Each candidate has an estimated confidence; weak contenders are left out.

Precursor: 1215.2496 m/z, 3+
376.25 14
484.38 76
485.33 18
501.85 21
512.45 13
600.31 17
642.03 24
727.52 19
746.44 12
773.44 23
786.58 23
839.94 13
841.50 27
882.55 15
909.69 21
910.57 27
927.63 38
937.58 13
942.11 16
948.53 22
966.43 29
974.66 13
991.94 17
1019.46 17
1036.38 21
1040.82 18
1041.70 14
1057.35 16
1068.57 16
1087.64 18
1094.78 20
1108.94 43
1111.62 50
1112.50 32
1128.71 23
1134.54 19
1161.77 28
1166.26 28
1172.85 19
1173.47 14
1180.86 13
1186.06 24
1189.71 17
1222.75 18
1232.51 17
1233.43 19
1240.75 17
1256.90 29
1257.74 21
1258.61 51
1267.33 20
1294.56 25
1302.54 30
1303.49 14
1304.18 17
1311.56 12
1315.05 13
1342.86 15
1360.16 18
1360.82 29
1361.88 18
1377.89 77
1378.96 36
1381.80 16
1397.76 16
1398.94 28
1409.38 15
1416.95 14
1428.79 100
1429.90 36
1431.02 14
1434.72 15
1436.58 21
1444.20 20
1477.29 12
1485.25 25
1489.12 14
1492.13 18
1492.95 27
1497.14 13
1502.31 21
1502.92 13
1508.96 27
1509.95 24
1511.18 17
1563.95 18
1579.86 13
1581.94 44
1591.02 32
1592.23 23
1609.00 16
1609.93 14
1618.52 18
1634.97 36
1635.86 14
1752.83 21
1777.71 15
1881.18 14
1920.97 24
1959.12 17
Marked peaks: y3 at 376.25; b4 at 484.38; b4 isotope at 485.33; y6-NH3 at 773.44; y7-H2O at 909.69; y7-NH3 at 910.57; y7 at 927.63; b17++ at 1019.46; y8 at 1040.82; y8 isotope at 1041.70; b18++ at 1068.57; y9-NH3 at 1094.78; y18++ at 1108.94; y9 at 1111.62; y9 isotope at 1112.50; y19++ at 1166.26; y10-H2O at 1222.75; y10 at 1240.75; b10 at 1256.90; b10 isotope at 1257.74; b21++ at 1267.33; b22++ at 1302.54; y11-NH3 at 1360.82; y11-NH3 isotope at 1361.88; y11 at 1377.89; y11 isotope at 1378.96; b12 at 1428.79; b12 isotope at 1429.90; y12 at 1508.96; y12 isotope at 1509.95; b27++ at 1634.97; y15 at 1881.18
Best hit: LRVDKNSWQEGDTYAC[+71.0371]VVMHEALHNHYTQK
Reliability: 35%
Not ruled out: n/a
Measured neutral mass: 3642.727 Da

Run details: The sample comes from Ovis aries. The study examines how chronic oral bisphenol S exposure (0 or 50 µg/kg/day) affects the granulosa cell proteome of ewes on restricted or well-fed diets, in a 2x2 design with 4 pooled biological replicates per group. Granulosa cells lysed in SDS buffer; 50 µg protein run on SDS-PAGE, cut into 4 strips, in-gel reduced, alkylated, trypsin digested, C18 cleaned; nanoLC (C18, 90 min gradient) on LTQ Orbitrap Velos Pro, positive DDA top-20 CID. The sample: strain: Ile-de-France; material: granulosa cells from preovulatory follicles; fraction: gel band 2. Protease used: trypsin. What were the spectra measured on? LTQ Orbitrap Velos. MS2 resolution: low (0.5 m/z tolerance).